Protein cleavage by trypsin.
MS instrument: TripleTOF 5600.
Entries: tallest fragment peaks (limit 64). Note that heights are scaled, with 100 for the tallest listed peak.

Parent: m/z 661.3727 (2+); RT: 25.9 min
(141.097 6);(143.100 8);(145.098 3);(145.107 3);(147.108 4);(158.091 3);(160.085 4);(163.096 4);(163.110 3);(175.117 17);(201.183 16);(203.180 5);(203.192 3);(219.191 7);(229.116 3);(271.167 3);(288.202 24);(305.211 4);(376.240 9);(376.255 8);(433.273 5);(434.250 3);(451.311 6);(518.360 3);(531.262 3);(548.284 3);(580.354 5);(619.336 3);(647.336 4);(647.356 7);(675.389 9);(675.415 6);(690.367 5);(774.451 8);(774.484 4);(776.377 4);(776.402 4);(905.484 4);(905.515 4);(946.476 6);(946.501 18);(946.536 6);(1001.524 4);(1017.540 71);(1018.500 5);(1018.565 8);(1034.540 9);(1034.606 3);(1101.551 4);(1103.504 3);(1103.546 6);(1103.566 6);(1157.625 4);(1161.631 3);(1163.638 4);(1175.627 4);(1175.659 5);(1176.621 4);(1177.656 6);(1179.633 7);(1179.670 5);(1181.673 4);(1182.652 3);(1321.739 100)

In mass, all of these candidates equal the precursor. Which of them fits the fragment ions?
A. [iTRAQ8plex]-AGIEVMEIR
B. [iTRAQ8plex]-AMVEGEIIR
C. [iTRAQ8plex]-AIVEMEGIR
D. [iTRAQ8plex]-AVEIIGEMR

Option A: [iTRAQ8plex]-AGIEVMEIR. For the b and y ions, the match counts are 12 for A, 5 for B, 5 for C and 3 for D.

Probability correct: 99%
Fragment matches: {"y1-NH3": 158.091, "y1": 175.117, "y2": 288.202, "cleaved tag": 305.211, "b1": 376.255, "b2": 433.273, "a3": 518.360, "y4-NH3": 531.262, "y4": 548.284, "y5": 647.356, "b4": 675.389, "b5": 774.451, "y6": 776.402, "b6": 905.515, "y8": 946.501, "b7": 1034.540, "prec": 1321.739}